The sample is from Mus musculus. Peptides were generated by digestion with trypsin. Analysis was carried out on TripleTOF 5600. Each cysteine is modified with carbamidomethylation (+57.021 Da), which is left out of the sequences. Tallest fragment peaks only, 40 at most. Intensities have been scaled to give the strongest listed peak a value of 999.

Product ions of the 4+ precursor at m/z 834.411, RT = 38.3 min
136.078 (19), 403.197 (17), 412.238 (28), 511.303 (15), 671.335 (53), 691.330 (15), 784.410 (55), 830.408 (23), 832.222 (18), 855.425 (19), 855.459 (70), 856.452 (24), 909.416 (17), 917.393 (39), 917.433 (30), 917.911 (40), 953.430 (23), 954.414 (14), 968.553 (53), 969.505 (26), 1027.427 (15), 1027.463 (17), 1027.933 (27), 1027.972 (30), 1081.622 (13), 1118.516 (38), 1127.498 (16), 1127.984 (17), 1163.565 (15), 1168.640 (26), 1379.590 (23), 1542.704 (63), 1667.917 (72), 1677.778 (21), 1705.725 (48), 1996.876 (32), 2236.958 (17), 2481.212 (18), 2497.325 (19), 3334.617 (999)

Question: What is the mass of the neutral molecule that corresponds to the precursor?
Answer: Neutral mass: 3333.615 Da; formula: (m/z − 1.00728) × 4.

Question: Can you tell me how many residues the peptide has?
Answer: Its length is 29 residues.

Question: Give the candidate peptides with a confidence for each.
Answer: AIGHNHEGHPNTNYYQYGLSILALCVHQK
ID confidence: firm, 99%

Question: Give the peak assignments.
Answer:
imm. Y 136.08
y_3 412.24
y_4 511.30
y_5 671.34
y_6 784.41
y_7 855.46
b_16 2+ 917.39
b_9 953.43
y_8 968.55
y_16-H2O 2+ 969.51
b_18 2+ 1027.46
b_18 2+ 13C 1027.97
y_9 1081.62
b_20-H2O 2+ 1118.52
b_20 2+ 1127.50
y_10 1168.64
b_14 1542.70
b_15 1705.73
b_17 1996.88
b_20-NH3 2236.96
parent 3334.62

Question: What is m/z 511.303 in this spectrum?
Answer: What appears at m/z 511.303 is y_4, namely the last 4 residues (VHQK), charge 1+.